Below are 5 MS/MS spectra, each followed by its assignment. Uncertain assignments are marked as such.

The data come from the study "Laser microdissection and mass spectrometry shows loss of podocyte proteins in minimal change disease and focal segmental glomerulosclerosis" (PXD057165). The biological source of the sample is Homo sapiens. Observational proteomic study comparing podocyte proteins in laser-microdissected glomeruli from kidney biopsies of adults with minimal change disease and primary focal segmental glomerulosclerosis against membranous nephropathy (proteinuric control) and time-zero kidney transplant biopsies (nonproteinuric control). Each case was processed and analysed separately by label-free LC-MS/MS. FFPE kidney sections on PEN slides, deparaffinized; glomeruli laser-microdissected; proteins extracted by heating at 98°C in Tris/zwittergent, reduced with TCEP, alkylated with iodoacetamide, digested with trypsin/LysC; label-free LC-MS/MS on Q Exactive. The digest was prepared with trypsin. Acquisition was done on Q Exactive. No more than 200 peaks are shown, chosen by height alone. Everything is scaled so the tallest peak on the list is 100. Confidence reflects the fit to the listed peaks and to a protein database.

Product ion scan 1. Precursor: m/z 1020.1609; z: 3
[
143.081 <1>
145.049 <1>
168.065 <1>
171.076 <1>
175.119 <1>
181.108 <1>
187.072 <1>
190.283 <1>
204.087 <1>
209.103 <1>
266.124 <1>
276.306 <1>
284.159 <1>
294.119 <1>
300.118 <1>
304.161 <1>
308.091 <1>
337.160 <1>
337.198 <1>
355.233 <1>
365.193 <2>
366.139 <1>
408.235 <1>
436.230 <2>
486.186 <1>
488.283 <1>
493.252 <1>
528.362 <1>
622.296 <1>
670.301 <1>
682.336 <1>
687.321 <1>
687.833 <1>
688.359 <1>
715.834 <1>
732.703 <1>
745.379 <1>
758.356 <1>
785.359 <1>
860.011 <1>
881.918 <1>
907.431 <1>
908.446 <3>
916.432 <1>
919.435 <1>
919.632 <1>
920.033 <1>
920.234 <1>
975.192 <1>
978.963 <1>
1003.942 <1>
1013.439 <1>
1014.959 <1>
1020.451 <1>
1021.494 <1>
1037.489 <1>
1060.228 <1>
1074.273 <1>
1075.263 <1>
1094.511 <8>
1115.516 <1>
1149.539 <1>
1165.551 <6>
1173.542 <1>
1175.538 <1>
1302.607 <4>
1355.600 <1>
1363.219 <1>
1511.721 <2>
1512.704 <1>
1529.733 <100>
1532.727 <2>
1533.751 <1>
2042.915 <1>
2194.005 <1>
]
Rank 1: none found

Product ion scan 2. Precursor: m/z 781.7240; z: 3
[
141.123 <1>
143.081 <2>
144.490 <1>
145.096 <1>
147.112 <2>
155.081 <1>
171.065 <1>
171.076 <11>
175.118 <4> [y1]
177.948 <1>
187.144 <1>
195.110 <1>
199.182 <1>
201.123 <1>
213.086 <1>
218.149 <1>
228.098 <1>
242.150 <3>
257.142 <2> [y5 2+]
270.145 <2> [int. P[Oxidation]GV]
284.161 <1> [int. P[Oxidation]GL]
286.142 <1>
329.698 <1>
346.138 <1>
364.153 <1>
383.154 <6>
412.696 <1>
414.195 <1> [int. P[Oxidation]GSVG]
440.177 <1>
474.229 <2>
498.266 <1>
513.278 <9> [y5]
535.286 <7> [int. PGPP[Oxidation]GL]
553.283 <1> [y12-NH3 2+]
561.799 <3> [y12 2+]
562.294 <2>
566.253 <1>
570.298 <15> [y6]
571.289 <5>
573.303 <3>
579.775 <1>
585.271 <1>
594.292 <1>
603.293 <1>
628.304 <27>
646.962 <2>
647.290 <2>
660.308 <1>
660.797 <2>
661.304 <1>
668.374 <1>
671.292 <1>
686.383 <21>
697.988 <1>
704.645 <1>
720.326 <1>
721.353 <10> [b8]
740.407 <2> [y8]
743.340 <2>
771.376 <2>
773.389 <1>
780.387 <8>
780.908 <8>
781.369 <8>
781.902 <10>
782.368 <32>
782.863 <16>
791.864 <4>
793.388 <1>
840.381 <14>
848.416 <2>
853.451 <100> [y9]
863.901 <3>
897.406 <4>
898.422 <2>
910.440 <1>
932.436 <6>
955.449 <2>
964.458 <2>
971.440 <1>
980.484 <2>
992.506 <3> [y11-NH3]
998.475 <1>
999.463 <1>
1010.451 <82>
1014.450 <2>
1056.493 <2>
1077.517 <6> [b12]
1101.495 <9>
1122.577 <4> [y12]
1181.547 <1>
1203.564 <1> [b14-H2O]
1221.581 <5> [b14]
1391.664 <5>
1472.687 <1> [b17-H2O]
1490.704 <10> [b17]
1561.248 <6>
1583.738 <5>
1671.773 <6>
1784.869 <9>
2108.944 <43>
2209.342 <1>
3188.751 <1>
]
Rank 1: GEPGPP[Oxidation]GLP[Oxidation]GSVGSP[Oxidation]GVP[Oxidation]GIGPP[Oxidation]GAR
ID confidence: less likely
Other contenders: GEP[Oxidation]GPPGLP[Oxidation]GSVGSP[Oxidation]GVP[Oxidation]GIGPP[Oxidation]GAR (less likely)

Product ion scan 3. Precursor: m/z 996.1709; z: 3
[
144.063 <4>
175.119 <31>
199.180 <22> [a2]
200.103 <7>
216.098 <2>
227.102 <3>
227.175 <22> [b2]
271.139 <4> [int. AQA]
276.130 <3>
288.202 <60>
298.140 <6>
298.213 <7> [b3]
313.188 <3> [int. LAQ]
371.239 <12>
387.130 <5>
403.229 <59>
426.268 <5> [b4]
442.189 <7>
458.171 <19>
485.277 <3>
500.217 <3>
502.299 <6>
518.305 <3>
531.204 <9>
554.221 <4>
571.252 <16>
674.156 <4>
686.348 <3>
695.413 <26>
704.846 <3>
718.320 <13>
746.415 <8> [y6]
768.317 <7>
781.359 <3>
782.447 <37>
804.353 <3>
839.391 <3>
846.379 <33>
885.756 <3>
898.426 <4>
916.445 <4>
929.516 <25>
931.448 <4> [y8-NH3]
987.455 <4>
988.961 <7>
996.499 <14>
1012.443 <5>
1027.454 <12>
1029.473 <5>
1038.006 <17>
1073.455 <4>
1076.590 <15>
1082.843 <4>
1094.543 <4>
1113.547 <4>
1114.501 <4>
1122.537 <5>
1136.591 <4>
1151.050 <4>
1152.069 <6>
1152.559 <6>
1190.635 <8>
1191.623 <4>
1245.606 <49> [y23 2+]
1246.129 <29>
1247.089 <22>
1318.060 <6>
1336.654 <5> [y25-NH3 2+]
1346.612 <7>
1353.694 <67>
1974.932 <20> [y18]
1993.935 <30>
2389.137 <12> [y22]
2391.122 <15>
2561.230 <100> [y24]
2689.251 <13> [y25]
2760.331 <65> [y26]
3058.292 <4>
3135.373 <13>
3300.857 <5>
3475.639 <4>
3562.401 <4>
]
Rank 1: ILAQATSDLVNAIK[Formyl]ADAEGESDLENSRK
ID confidence: less likely

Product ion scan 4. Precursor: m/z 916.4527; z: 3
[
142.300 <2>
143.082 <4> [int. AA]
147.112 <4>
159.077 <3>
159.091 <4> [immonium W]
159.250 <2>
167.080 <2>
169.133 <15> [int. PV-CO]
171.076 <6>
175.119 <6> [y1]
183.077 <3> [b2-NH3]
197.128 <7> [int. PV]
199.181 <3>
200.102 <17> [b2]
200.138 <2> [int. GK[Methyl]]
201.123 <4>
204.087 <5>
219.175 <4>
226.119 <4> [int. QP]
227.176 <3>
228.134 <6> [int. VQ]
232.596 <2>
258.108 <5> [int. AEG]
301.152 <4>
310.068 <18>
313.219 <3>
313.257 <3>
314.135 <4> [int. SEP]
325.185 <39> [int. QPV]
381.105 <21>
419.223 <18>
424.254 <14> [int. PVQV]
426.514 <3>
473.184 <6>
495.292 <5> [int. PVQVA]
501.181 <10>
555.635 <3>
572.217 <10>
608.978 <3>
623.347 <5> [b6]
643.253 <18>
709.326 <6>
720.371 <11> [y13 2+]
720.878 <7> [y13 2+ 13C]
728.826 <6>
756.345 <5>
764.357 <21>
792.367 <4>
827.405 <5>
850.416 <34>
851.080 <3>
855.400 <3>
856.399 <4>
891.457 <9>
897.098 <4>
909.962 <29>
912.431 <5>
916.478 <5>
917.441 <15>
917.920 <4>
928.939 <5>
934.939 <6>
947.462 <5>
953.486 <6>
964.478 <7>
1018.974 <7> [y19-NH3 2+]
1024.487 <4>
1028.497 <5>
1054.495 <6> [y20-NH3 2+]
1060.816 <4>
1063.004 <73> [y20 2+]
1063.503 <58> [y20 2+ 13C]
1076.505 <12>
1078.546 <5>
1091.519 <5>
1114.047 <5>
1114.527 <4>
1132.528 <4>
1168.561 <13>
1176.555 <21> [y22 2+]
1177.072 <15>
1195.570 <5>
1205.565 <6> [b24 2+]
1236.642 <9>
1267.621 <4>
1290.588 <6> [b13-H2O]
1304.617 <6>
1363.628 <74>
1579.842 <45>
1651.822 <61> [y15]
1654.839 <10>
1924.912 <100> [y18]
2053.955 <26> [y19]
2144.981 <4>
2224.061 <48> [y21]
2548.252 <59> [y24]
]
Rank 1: AQPVQVAEGSEPDGFWEALGGK[Methyl]AAYR
ID confidence: less likely
Other contenders: AQPVQVAEGSEPDGFWE[Methyl]ALGGKAAYR (less likely)

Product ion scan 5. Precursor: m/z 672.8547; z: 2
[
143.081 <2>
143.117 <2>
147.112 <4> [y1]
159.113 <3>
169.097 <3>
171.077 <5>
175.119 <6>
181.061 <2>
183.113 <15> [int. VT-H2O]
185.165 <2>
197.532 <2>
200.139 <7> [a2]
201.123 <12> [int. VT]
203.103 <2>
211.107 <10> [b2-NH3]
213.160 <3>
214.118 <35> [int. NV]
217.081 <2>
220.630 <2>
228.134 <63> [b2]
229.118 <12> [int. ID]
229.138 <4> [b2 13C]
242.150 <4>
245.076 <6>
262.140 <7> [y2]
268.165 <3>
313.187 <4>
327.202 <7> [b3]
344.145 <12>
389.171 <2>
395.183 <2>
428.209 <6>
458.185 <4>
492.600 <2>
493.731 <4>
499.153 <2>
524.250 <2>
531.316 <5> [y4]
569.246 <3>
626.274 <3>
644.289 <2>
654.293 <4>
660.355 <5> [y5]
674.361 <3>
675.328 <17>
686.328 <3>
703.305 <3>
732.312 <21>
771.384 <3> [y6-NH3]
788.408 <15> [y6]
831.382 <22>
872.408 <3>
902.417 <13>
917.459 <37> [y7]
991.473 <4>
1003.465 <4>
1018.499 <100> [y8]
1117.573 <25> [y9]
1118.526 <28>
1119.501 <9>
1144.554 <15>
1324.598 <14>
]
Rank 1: LNVTEQEK[Formyl]IDK
ID confidence: highly likely
Mass error: +1.2 ppm